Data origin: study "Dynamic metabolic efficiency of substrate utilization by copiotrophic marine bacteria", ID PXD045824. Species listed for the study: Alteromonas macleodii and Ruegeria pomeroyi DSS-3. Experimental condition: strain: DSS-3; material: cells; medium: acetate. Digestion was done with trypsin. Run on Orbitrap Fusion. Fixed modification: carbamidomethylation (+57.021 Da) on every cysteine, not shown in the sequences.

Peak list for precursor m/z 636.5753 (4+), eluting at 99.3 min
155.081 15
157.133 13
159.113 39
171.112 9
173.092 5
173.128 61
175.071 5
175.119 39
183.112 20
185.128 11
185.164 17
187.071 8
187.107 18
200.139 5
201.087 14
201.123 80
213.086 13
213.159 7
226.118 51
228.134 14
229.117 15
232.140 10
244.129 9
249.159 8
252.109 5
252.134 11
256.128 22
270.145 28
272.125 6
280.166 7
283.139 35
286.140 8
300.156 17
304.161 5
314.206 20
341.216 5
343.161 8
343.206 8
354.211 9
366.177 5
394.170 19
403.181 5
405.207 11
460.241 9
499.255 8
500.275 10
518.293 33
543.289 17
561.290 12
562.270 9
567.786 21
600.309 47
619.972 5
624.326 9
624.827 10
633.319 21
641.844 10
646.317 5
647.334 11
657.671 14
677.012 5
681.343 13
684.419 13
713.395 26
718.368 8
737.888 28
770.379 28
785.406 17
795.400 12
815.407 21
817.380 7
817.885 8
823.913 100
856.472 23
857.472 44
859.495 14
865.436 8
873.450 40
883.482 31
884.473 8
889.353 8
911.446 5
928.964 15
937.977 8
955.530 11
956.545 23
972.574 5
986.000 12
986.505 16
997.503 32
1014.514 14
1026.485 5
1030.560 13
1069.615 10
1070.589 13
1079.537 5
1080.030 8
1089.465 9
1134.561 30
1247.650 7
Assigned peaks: 155.08 -> int(GP) | 159.11 -> int(SV-28) | 173.13 -> a2 | 175.07 -> int(SS) | 175.12 -> y1 | 183.11 -> b2-18 | 187.07 -> int(EG) | 187.11 -> int(SV) | 200.14 -> int(QV-28) | 201.12 -> b2 | 226.12 -> int(PQ) | 228.13 -> int(QV) | 229.12 -> int(VE) | 252.11 -> int(HN) | 270.15 -> b3-18 | 272.13 -> int(VGD) | 283.14 -> int(GPQ) | 286.14 -> int(VEG) | 304.16 -> y2 | 341.22 -> int(LNL) | 343.16 -> int(DLN) | 366.18 -> int(LHD) | 403.18 -> int(SSVE) | 405.21 -> y3 | 499.26 -> y8(2+) | 500.28 -> y4-18 | 518.29 -> y4 | 567.79 -> y9(2+) | 624.33 -> y10(2+) | 624.83 -> y10(2+) M+1 | 633.32 -> y5 | 657.67 -> y17(3+) | 681.34 -> y11(2+) | 737.89 -> y12(2+) | 770.38 -> y6 | 795.40 -> y13(2+) | 815.41 -> y14-17(2+) | 823.91 -> y14(2+) | 873.45 -> y15(2+) | 928.96 -> y16-17(2+) | 986.00 -> y17(2+) | 986.51 -> y17(2+) M+1 | 997.50 -> y8 | 1014.51 -> y18(2+) | 1134.56 -> y9 | 1247.65 -> y10
Peptide: ISSVEGPQVGDLNLHNLHDLTER, probability 99%
Mods: none | Chemical formula: C108H175N33O38 | Precursor mass error: -2.2 ppm | Intensity explained: 59% | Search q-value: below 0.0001 | Organism: Ruegeria pomeroyi | Measured neutral mass: 2542.272 Da | Stretches of unproven order: I1-S2, S3-E5, P7-Q8, N16-L17